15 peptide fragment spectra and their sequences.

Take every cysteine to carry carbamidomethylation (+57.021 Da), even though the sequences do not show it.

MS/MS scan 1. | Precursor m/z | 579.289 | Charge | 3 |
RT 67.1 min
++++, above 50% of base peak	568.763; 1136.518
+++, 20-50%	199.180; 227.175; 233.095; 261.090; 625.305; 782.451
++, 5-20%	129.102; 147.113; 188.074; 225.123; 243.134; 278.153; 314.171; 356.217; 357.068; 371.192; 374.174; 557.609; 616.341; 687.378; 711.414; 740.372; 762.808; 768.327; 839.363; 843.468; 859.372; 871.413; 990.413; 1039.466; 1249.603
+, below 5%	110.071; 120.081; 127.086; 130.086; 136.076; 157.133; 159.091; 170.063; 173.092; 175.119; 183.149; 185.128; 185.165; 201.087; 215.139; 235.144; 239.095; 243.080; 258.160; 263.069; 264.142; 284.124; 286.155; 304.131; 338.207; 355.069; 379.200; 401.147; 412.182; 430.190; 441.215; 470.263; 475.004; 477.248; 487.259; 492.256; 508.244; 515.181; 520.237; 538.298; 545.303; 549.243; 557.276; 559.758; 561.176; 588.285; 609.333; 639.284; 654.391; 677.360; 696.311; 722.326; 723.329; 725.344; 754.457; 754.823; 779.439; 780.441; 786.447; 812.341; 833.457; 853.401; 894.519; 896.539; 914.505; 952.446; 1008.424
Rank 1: MELIIPGEQHFYMK
Certainty: 99%
Labelled peaks:
mz,ion
568.763,y9++
1136.518,y9
261.090,b2
233.095,a2
227.175,int LI
199.180,int LI-CO
625.305,y10++
243.134,int EL
374.174,b3
1039.466,y8
225.123,int EL-H2O
356.217,int ELI
147.113,y1
1249.603,y10
278.153,y2
129.102,y1-H2O
696.311,int PGEQHF
588.285,y4
549.243,int PGEQH
853.401,y6
215.139,int EL-CO
136.076,immonium Y
520.237,y8++
120.081,immonium F
725.344,y5
441.215,y3
487.259,b4
130.086,y1-NH3
284.124,int PGE
559.758,y9-H2O++
412.182,int PGEQ
110.071,immonium H
243.080,b2-H2O
338.207,int ELI-H2O

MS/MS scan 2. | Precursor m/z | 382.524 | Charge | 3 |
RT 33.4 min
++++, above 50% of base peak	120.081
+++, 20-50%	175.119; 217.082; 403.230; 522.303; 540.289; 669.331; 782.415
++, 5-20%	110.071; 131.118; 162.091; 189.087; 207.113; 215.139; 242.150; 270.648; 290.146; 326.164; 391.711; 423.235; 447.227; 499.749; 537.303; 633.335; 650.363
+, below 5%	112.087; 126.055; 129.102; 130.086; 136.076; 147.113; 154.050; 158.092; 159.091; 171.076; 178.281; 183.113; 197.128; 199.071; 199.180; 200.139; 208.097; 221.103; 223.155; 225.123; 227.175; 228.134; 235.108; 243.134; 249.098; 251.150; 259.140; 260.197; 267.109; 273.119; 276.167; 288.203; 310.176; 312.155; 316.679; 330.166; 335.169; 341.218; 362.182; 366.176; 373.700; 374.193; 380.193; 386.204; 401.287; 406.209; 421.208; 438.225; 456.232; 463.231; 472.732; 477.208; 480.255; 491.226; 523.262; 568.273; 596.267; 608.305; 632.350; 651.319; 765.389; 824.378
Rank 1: FSELEHLDR
Certainty: 99%
Labelled peaks:
mz,ion
120.081,immonium F
540.289,y4
669.331,y5
175.119,y1
782.415,y6
217.082,int SE
403.230,y3
270.648,y4++
189.087,int SE-CO
447.227,y7-H2O++
215.139,int EL-CO
207.113,a2
110.071,immonium H
391.711,y6++
499.749,y8++
290.146,y2
326.164,y5-H2O++
225.123,int EL-H2O
651.319,y5-H2O
335.169,y5++
243.134,int EL
380.193,int LEH
330.166,int SEL
249.098,int EH-H2O
267.109,int EH
251.150,int HL
456.232,y7++
523.262,y4-NH3
235.108,b2
223.155,int HL-CO
362.182,int LEH-H2O
158.092,y1-NH3
199.071,int SE-H2O
366.176,int HLD
273.119,y2-NH3
386.204,y3-NH3
765.389,y6-NH3
112.087,immonium R-NH3
312.155,int SEL-H2O

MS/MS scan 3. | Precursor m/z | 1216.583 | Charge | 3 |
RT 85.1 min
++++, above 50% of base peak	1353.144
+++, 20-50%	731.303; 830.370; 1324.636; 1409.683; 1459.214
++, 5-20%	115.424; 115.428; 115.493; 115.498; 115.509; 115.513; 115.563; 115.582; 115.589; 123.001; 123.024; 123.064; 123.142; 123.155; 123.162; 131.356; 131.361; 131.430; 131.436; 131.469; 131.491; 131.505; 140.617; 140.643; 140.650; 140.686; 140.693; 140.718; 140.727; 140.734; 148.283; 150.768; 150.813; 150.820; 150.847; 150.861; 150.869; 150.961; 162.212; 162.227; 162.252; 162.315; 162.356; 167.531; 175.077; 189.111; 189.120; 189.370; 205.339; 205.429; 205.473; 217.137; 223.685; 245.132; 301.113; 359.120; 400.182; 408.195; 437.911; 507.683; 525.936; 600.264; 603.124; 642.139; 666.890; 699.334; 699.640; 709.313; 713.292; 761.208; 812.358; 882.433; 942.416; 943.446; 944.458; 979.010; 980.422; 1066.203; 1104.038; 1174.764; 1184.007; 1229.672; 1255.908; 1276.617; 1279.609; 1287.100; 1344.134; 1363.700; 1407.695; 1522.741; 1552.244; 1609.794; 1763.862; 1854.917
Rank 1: MLGEDGQVIGPSQESAGEVGALDKSVLEEMETDVK
Certainty: 90%
Labelled peaks:
mz,ion
1353.144,y26++
1409.683,y27++
1324.636,y25++
830.370,b8
731.303,b7
1459.214,y28++
217.137,a2
1763.862,y16
1407.695,y12
1279.609,y11
1104.038,y21++
1344.134,y26-H2O++
980.422,y8
1522.741,y13
882.433,y16++
600.264,int PSQESA
359.120,int GEDG
245.132,b2
301.113,int DGQ
400.182,int DGQV
713.292,b7-H2O
943.446,b9
812.358,b8-H2O

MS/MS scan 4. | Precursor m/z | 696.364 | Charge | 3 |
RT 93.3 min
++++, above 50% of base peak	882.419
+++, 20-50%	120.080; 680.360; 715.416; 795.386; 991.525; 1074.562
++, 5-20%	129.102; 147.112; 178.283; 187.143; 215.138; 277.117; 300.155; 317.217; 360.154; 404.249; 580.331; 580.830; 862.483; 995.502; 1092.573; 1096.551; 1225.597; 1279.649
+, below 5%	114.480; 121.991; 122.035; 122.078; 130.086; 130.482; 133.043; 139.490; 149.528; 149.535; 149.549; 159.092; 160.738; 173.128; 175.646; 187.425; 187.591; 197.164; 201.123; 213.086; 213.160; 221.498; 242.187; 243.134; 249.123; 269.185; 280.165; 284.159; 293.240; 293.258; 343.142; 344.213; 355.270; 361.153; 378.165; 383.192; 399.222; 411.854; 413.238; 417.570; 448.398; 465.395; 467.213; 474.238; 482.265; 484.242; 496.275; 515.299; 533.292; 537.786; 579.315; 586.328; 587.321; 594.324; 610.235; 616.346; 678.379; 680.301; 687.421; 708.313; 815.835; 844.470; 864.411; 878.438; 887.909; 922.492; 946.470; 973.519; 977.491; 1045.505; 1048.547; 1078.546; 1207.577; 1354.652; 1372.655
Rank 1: KLLCTVFETLSDFESGLK
Certainty: 99%
Labelled peaks:
mz,ion
882.419,y8
715.416,b6
680.360,y6
795.386,y7
1074.562,b9-H2O
120.080,immonium F
991.525,b8
1092.573,b9
1096.551,y10
995.502,y9
404.249,y4
862.483,b7
277.117,int FE
187.143,int TL-CO
129.102,y1-H2O
317.217,y3
215.138,int TL
360.154,int FET-H2O
1225.597,y11
147.112,y1
616.346,b5
537.786,b9-H2O++
533.292,y5
249.123,int FE-CO
1078.546,y10-H2O
515.299,b4
864.411,y8-H2O
1207.577,y11-H2O
844.470,b7-H2O
201.123,int TV
687.421,a6
173.128,int TV-CO
474.238,int LCTV
130.086,y1-NH3
977.491,y9-H2O
355.270,b3
378.165,int FET
1354.652,y12-H2O
1372.655,y12
343.142,int CTV-H2O
973.519,b8-H2O
361.153,int CTV
594.324,b10-H2O++
242.187,b2
133.043,immonium C(cam)

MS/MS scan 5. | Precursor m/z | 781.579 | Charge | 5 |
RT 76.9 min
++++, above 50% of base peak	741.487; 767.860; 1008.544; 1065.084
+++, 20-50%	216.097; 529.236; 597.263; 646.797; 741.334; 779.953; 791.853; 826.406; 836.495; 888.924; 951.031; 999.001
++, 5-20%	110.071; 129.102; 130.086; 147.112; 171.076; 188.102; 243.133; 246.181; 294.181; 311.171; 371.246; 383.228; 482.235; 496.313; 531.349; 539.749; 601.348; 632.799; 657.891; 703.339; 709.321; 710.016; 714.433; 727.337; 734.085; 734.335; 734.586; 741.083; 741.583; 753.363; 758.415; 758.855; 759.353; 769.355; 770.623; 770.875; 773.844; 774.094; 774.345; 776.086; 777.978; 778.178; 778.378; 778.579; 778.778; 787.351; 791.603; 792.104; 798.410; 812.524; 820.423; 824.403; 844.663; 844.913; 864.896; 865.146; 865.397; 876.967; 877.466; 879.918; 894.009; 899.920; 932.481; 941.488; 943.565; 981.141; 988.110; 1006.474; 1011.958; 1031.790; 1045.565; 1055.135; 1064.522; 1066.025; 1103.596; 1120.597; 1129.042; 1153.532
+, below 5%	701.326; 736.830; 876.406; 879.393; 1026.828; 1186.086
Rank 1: EQRDPTVHDDVLELEMDELNRHECMAPLTALVK
Certainty: 99%
Labelled peaks:
mz,ion
767.860,b13++
741.487,y7
529.236,b4
646.797,b11++
826.406,b7
888.924,b15++
597.263,b10++
999.001,y17++
1064.522,y18++
778.579,parent-NH3^5 13C2
824.403,b14++
778.178,parent-NH3^5
703.339,b12++
778.378,parent-NH3^5 13C
812.524,y8
1129.042,y19++
1055.135,b26+++
147.112,y1
941.488,y16++
246.181,y2
932.481,y16-H2O++
371.246,y7++
778.778,parent-NH3^5 13C3
877.466,y15++ 13C
820.423,y14++
110.071,immonium H
539.749,b9++
482.235,b8++
759.353,b13-NH3++
710.016,y18+++
777.978,parent-H2O^5
727.337,b6
876.967,y15++
981.141,y25+++
943.565,y9
496.313,int PLTAL
709.321,b6-H2O
1103.596,y10
531.349,y5
383.228,int APLT
1011.958,b17++
129.102,y1-H2O
798.410,a7
758.855,b13-H2O++
130.086,y1-NH3
879.918,b15-H2O++
243.133,int LE
1026.828,y26+++

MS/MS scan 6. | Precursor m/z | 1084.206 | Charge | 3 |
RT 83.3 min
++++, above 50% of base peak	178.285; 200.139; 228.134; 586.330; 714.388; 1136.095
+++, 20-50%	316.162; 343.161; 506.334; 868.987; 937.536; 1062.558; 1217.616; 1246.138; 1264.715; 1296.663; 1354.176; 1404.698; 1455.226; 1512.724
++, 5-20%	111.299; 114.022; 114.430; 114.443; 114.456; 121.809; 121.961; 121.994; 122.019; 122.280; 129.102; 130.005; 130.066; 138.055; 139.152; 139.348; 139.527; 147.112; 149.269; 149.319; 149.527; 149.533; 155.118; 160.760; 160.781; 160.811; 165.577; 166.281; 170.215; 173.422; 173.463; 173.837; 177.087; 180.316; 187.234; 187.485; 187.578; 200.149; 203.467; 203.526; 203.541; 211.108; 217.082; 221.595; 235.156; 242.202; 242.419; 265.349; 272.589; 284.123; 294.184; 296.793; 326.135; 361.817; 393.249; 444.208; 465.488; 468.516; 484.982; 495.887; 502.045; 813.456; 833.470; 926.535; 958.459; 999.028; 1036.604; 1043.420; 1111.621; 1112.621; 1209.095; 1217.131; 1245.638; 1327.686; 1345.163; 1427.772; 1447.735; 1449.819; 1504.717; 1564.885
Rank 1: NLDTTDTGYFQCVATNGKEVVSSTGVLFVK
Certainty: 90%
Labelled peaks:
mz,ion
200.139,a2
228.134,b2
343.161,b3
1246.138,y23++ 13C
937.536,y9
506.334,y4
1264.715,y12
1245.638,y23++
1036.604,y10
393.249,y3
1449.819,y14
1217.131,y22++
211.108,b2-NH3
326.135,b3-NH3
833.470,y8-NH3
444.208,b4
1345.163,y25-NH3++
147.112,y1
129.102,y1-H2O

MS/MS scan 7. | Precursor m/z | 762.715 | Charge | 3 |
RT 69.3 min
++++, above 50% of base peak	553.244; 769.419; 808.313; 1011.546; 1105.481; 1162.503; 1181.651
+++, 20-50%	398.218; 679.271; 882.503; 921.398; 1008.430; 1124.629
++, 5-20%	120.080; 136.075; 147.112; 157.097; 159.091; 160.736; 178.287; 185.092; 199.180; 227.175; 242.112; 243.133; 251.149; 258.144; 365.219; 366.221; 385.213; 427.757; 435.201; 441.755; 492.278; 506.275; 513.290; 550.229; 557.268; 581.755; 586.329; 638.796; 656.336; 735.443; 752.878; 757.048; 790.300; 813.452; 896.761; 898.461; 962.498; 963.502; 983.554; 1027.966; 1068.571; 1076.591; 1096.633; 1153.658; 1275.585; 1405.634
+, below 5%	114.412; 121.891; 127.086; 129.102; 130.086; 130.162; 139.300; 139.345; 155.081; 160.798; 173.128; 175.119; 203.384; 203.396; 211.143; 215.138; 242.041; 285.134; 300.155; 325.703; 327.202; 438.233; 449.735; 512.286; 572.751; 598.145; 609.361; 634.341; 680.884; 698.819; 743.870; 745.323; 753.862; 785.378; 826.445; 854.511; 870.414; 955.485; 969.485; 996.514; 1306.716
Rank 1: LGRDDVLLELGPSIEEDCQK
Certainty: 99%
Labelled peaks:
mz,ion
1011.546,b9
1105.481,y9
1162.503,y10
553.244,y9++
769.419,b7
1181.651,b11
808.313,y6
882.503,b8
1124.629,b10
1008.430,y8
921.398,y7
679.271,y5
656.336,b6
550.229,y4
506.275,b9++
435.201,y3
581.755,y10++
1275.585,y11
441.755,b8++
983.554,a9
227.175,int LL
557.268,b5
1096.633,a10
1153.658,a11
147.112,y1
243.133,int LE
185.092,int PS
242.112,int GPS
199.180,int LL-CO
157.097,int PS-CO
790.300,y6-H2O
385.213,b7++
258.144,y2-NH3
130.086,y1-NH3
129.102,y1-H2O
155.081,int GP
300.155,int ELG
854.511,a8
127.086,int GP-CO
215.138,int LE-CO
572.751,y10-H2O++

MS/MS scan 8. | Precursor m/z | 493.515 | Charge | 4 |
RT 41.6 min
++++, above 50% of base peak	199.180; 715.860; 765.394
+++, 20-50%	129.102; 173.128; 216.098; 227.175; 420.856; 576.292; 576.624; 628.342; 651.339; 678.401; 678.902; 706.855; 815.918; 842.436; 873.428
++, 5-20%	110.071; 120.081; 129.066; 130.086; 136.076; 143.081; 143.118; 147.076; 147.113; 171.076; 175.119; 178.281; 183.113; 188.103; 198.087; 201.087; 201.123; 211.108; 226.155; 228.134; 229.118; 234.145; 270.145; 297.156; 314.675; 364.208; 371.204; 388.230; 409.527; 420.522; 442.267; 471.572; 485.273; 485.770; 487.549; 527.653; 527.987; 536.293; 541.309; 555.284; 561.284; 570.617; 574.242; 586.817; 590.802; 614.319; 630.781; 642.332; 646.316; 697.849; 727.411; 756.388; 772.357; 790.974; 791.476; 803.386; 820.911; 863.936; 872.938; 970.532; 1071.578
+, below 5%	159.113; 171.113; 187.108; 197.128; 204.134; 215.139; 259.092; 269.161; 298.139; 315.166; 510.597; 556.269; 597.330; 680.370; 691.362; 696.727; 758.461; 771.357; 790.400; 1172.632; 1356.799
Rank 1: LLNTVEETTKDVSGLHSK
Certainty: 99%
Labelled peaks:
mz,ion
199.180,a2
765.394,y14++
129.102,y1-H2O
227.175,b2
628.342,y6
815.918,y15++
173.128,int TV-CO
842.436,y8
651.339,y12++
216.098,int NT
188.103,int NT-CO
201.123,int TV
642.332,y12-H2O++
586.817,y11++
371.204,y3
234.145,y2
143.118,int GL-CO
541.309,y5
727.411,y7
110.071,immonium H
970.532,y9
756.388,y14-H2O++
228.134,int LN
872.938,y16++
147.113,y1
297.156,int NTV-H2O
1071.578,y10
130.086,y1-NH3
183.113,int TV-H2O
198.087,int NT-H2O
485.770,y9++
229.118,int VE
211.108,int VE-H2O
863.936,y16-H2O++
364.208,y7++
536.293,y10++
442.267,b4
314.675,y6++
1172.632,y11
187.108,int VS
259.092,int EE
159.113,int VS-CO
510.597,y14+++
171.113,int GL
315.166,int NTV

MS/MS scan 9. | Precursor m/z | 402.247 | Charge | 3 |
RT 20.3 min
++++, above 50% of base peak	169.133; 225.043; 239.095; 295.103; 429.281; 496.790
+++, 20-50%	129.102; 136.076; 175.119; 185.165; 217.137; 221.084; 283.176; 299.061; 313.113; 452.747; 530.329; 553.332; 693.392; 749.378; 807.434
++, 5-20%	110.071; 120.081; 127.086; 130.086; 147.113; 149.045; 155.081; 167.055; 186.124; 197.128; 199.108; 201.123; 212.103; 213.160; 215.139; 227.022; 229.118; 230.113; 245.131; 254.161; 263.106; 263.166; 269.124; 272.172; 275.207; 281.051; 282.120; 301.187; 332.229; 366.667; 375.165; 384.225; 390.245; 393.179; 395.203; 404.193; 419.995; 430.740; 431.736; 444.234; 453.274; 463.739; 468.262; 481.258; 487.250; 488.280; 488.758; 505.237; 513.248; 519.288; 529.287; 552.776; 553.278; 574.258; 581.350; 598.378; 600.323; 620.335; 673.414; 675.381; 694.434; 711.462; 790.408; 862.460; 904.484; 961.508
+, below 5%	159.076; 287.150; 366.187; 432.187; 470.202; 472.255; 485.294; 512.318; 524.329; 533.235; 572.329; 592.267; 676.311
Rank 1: VLSGHLLGRPR
Certainty: 99%
Labelled peaks:
mz,ion
496.790,y9++
185.165,a2
553.332,y10++
175.119,y1
213.160,b2
453.274,y8++
598.378,y5
581.350,y5-NH3
694.434,y6-NH3
110.071,immonium H
272.172,y2
254.161,y2-H2O
711.462,y6
488.280,y9-NH3++
485.294,y4

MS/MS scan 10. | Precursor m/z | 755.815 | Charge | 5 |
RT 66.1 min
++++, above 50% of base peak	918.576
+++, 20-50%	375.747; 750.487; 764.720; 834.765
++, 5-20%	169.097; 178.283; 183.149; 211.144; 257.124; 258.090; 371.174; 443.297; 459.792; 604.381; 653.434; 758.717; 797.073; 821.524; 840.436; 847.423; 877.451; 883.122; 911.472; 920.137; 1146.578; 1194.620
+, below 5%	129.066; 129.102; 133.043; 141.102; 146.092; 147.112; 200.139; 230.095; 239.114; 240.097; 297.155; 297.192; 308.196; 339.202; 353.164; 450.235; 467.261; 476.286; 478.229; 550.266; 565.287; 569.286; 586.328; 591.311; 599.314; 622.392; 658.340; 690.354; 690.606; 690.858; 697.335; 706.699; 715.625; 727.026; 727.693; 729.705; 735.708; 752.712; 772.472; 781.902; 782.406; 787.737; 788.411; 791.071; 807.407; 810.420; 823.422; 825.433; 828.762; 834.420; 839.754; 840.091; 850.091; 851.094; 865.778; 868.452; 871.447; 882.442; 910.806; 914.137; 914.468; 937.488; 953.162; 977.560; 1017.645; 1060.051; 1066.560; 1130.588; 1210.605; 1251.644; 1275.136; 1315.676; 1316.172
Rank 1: LPCPTAGLGPLREEAMKPGAASSPLQQVPAPPLPAKK
Certainty: 99%
Labelled peaks:
mz,ion
918.576,y9
750.487,y7
375.747,y7++
834.765,b25+++
764.720,b23+++
877.451,b26+++
920.137,b27+++
459.792,y9++
371.174,b3
443.297,y4
847.423,b16++
797.073,b24+++
183.149,a2
258.090,int PC
653.434,y6
169.097,int PA
1146.578,b23++
211.144,b2
604.381,int PPLPAK
257.124,int QQ
821.524,y8
911.472,b17++
339.202,int PLQ
129.102,y1-H2O
1316.172,b26++ 13C
200.139,int AK
308.196,int PPL
133.043,immonium C(cam)
1017.645,y10
476.286,int PAPPL
297.155,int PGAA
1251.644,b25++
141.102,int PA-CO
782.406,b15++ 13C
735.708,b22+++
230.095,int PC-CO
467.261,int PLQQ
1315.676,b26++
953.162,b28+++
781.902,b15++
810.420,b8
297.192,int PAK
129.066,int AG
977.560,y20++
147.112,y1
697.335,b7
706.699,b21+++
353.164,b3-H2O

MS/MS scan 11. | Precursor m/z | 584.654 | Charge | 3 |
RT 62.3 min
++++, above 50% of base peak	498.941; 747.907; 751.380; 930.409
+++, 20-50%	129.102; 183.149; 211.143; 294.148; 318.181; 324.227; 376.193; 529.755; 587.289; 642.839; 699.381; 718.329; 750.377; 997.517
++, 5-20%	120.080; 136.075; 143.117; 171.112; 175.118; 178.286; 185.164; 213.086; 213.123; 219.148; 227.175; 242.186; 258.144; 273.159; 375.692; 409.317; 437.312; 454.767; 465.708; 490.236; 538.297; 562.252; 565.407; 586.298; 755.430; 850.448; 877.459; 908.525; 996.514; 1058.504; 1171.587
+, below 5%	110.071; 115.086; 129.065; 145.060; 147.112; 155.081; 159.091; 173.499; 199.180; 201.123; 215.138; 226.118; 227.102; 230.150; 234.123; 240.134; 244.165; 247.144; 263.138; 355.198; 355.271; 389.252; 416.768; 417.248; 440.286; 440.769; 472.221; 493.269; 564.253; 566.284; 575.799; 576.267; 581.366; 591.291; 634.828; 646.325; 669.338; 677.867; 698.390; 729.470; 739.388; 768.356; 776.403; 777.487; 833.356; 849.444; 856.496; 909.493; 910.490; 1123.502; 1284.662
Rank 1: SGLPLLLKPDMPNGSGR
Certainty: 99%
Labelled peaks:
mz,ion
930.409,y9
747.907,y14++
498.941,y14+++
642.839,y12++
587.289,y6
211.143,int LP
699.381,y13++
324.227,int LPL
183.149,int LP-CO
294.148,y6++
376.193,y4
718.329,y7
529.755,y10++
171.112,int GL
143.117,int GL-CO
1058.504,y10
437.312,int LPLL
465.708,y9++
586.298,y11++
258.144,b3
242.186,int LK
490.236,y5
1171.587,y11
565.407,int PLLLK
213.086,int PD
227.175,int LL
175.118,y1
199.180,int LL-CO
145.060,b2
581.366,b6
833.356,y8
472.221,y5-H2O
739.388,y14-NH3++
240.134,b3-H2O
1284.662,y12
355.271,int LLK
355.198,b4
230.150,a3

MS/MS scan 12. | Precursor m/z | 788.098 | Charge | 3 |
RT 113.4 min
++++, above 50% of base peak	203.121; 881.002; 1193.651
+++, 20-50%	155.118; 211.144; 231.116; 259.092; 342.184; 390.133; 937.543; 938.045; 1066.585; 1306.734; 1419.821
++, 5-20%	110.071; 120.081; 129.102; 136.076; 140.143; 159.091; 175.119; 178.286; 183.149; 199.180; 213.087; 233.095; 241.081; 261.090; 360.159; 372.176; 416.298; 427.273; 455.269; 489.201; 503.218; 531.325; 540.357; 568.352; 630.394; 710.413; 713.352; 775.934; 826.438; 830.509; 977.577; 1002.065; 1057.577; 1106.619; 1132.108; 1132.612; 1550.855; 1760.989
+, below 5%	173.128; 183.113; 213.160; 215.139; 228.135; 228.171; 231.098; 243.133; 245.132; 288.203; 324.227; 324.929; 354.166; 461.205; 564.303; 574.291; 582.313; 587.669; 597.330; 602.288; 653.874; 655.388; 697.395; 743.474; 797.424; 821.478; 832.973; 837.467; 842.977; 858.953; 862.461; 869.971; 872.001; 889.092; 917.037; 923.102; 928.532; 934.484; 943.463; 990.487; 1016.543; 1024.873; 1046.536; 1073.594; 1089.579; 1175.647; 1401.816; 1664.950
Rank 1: VMEELPLMLLSEFSLVDKLR
Certainty: 99%
Labelled peaks:
mz,ion
881.002,y15++
203.121,a2
1193.651,y10
1306.734,y11
231.116,b2
938.045,y16++ 13C
1419.821,y12
1066.585,y18++
211.144,int LP
342.184,int PLM
390.133,int MEE
259.092,int EE
937.543,y16++
977.577,y8
120.081,immonium F
1106.619,y9
489.201,b4
455.269,int LPLM
416.298,y3
775.934,y13++
830.509,y7
1002.065,y17++
261.090,int ME
1550.855,y13
183.149,int LP-CO
1760.989,y15
503.218,int MEEL
568.352,int PLMLL
372.176,int EEL
360.159,b3
175.119,y1
1132.612,y19++ 13C
531.325,y4
710.413,y12++
241.081,int EE-H2O
1057.577,y18-H2O++
630.394,y5
1132.108,y19++
233.095,int ME-CO
574.291,a5
243.133,int EL
231.098,int EE-CO
245.132,int LM
943.463,b8
354.166,int EEL-H2O
655.388,int PLMLLS
1175.647,y10-H2O
743.474,y6
288.203,y2
461.205,a4
872.001,y15-H2O++
1401.816,y12-H2O
324.227,int LPL
215.139,int EL-CO
653.874,y11++
213.160,int LV
597.330,y10++
928.532,y16-H2O++
602.288,b5

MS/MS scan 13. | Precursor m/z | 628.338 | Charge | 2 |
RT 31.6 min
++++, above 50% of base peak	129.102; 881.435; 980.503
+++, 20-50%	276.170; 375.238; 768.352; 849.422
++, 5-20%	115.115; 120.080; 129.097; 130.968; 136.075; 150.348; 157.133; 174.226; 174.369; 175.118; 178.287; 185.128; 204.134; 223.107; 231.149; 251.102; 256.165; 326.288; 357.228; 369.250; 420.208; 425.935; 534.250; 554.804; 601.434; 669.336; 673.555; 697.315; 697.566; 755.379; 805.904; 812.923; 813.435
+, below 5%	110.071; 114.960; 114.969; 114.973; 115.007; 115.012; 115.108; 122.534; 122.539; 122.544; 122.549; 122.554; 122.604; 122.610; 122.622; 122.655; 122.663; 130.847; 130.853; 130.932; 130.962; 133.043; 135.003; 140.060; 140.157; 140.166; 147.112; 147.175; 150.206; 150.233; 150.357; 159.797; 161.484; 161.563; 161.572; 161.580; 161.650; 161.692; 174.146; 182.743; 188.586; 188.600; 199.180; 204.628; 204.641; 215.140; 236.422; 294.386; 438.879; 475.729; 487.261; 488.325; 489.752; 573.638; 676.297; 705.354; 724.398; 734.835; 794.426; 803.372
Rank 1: FKVIAYNSEGK
Certainty: 99%
Labelled peaks:
mz,ion
980.503,y9
129.102,y1-H2O
881.435,y8
276.170,b2
768.352,y7
375.238,b3
697.315,y6
554.804,y10++
136.075,immonium Y
157.133,int IA-CO
534.250,y5
420.208,y4
120.080,immonium F
357.228,b3-H2O
204.134,y2
185.128,int IA
488.325,b4
147.112,y1

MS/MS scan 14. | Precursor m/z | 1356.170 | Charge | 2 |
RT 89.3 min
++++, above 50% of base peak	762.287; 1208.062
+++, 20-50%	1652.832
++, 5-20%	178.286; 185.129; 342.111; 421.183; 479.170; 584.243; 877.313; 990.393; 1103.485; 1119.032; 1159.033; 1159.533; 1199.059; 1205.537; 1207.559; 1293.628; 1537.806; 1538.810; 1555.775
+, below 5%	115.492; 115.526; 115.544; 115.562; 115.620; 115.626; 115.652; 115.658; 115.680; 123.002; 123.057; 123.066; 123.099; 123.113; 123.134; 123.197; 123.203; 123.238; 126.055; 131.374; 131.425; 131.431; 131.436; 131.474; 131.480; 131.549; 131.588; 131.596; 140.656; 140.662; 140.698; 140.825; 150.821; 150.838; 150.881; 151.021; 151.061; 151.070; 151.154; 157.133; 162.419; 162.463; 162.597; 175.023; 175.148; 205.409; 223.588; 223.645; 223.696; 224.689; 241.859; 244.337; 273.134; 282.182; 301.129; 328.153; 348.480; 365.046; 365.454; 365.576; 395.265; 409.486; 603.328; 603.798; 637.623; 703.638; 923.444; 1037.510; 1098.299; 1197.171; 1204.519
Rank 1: LALPPPTENSSLSSITLLDPGEHYC
Certainty: 90%
Labelled peaks:
mz,ion
762.287,y6
1207.559,y22++
877.313,y7
1159.533,y21++ 13C
479.170,y3
1159.033,y21++
185.129,b2
421.183,int PGEH
584.243,int PGEHY
342.111,y2
1103.485,y9
990.393,y8
1204.519,y10
282.182,int ALP
328.153,int PTE
395.265,b4
157.133,a2

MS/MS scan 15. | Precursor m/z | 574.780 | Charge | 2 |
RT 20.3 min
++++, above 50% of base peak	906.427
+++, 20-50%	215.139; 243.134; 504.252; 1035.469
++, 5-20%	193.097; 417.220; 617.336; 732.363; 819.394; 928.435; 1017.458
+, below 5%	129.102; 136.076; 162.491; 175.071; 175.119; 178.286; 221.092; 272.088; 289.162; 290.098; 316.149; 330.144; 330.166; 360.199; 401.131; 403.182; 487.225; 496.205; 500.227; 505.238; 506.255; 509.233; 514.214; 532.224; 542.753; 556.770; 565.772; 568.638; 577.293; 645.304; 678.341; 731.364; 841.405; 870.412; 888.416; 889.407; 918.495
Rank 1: IESSDLSGANR
Certainty: 99%
Labelled peaks:
mz,ion
906.427,y9
215.139,a2
243.134,b2
504.252,y5
1035.469,y10
819.394,y8
617.336,y6
732.363,y7
417.220,y4
1017.458,y10-H2O
330.166,b3
175.119,y1
888.416,y9-H2O
565.772,parent-H2O++
532.224,b5
290.098,int SSD
289.162,y2
514.214,b5-H2O
175.071,int SS
509.233,y10-H2O++
272.088,int SSD-H2O
403.182,int SSDL
360.199,y3
889.407,y9-NH3
316.149,int SDL
487.225,y5-NH3
645.304,b6

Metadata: Organism of origin: Homo sapiens. Sample details: strain: U2OS; material: cells; genotype: overexpression of TMEM55B-GFP; extract: GFP immunoprecipitation, gel bands. The enzyme used for digestion was trypsin. The spectra come from Orbitrap Fusion Lumos, and fragmentation was by HCD.